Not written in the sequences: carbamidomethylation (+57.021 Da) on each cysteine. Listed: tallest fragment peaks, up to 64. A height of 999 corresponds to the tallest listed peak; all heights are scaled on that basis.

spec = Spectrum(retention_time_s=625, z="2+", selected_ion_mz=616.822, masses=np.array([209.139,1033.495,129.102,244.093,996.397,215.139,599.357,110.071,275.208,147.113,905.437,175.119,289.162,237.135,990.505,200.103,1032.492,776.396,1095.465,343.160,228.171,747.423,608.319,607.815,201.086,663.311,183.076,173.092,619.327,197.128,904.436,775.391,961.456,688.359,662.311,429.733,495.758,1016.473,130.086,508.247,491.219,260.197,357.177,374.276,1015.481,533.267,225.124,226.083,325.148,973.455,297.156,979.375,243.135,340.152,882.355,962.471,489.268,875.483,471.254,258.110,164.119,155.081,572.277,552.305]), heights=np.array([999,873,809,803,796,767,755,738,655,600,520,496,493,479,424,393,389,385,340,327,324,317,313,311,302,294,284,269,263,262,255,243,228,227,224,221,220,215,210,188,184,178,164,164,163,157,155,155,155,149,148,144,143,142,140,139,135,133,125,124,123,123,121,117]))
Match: ELDQKEETIK
How sure: firm
Runners-up: n/a
Matched intensity: 27%
Backbone bonds with an ion: 7 of 9
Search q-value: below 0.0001
Protein match: Dystonin (DST, A0AAA9SCC2)
Observed mass: 1231.629 Da
Order not fixed by the main ion series: E6-T8
Matched peaks: 147.113 = y1 +K | 260.197 = y2 +I | 619.327 = y5 +EET | 747.423 = y6 +K | 875.483 = y7 +Q | 990.505 = y8 +D | 495.758 = y8²⁺ | 552.305 = y9²⁺ +L | 243.135 = b2 +EL | 973.455 = b8 | 129.102 = y1-H2O | 130.086 = y1-NH3 | 429.733 = y7-NH3²⁺ | 225.124 = b2-H2O | 340.152 = b3-H2O | 215.139 = a2 | 607.815 = precursor-H2O²⁺ | 608.319 = precursor-NH3²⁺ | 357.177 = internal LDQ
Probably co-isolated: AQQELEEQTR, 2+, precursor 616.30. Ions: 175.119 = y1 | 200.103 = b2 | 533.267 = y4 | 662.311 = y5 | 775.391 = y6 | 904.436 = y7 | 1032.492 = y8

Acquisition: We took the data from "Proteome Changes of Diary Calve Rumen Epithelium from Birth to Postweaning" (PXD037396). Derived from Bos taurus. Sample conditions: strain: Holstein; material: rumen epithelium. Enzyme: trypsin. Fragmentation was carried out by HCD, with Q Exactive HF as the instrument.